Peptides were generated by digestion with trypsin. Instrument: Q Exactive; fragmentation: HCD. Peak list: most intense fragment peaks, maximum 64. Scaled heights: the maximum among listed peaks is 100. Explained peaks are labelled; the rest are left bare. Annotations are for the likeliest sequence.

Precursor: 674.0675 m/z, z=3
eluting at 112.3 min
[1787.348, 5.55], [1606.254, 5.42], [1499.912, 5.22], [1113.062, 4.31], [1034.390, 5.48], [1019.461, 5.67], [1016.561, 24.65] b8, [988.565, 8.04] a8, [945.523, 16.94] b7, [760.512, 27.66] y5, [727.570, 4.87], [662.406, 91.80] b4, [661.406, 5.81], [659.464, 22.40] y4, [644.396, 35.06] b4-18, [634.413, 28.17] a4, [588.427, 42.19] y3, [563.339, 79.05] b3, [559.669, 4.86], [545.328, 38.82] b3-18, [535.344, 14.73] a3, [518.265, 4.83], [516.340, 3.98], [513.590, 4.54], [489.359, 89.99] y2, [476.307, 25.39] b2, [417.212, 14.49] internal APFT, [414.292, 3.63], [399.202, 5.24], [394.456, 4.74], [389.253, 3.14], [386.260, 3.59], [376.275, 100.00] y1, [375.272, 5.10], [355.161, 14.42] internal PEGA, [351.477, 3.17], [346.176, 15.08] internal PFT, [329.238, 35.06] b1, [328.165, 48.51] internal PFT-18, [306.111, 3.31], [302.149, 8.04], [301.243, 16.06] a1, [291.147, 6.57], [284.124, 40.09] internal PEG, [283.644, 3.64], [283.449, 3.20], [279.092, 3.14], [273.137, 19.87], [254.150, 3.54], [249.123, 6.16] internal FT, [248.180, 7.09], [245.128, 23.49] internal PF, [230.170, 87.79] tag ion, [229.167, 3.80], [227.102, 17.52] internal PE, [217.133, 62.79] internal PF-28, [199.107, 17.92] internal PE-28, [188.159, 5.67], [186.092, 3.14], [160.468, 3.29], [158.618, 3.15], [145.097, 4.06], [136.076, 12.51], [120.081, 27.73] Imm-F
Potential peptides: {"[TMT6plex]-VFSVPEGAPFTAVLK[TMT6plex]": "99%"}
PTMs: a TMT 6/10/11-plex tag on the N-terminus and a TMT 6/10/11-plex tag on K15
Formula: C91[13C]8H156N18[15N]2O24
Calculated monoisotopic mass: 2019.1810 Da
Precursor error: -0.2 ppm
Cleavages seen: 11 of 14
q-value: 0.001
Order taken from the database: P5-G7, P9-F10